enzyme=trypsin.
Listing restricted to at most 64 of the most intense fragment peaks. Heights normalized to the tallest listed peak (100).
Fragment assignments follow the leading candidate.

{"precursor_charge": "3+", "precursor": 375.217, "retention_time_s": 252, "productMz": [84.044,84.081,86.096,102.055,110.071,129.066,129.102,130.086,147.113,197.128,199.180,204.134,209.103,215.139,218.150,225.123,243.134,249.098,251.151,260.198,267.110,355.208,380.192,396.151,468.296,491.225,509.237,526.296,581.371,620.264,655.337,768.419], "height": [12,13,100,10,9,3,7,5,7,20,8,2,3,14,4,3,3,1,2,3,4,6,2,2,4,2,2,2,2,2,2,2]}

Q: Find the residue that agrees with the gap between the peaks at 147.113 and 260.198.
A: Observed 113.085, residue mass 113.084, matched to leucine or isoleucine (L/I).

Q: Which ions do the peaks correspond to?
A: 147.11 -> y1, 260.20 -> y2, 526.30 -> y4, 655.34 -> y5, 768.42 -> y6, 129.10 -> y1-18, 130.09 -> y1-17, 199.18 -> a2, 215.14 -> internal LE-28, 225.12 -> internal LE-18, 243.13 -> internal LE, 249.10 -> internal EH-18, 267.11 -> internal EH, 380.19 -> internal IEH, 396.15 -> internal EHE, 509.24 -> internal EIEH, 84.04 -> imm E-18, 84.08 -> imm K-17, 86.10 -> imm L/I, 102.06 -> imm E, 110.07 -> imm H

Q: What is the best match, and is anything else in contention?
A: LLEIEHELK, high

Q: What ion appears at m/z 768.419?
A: That peak, m/z 768.419, is y6: the last 6 residues (IEHELK), charge 1+.

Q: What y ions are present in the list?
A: y1, y2, y4, y5 and y6.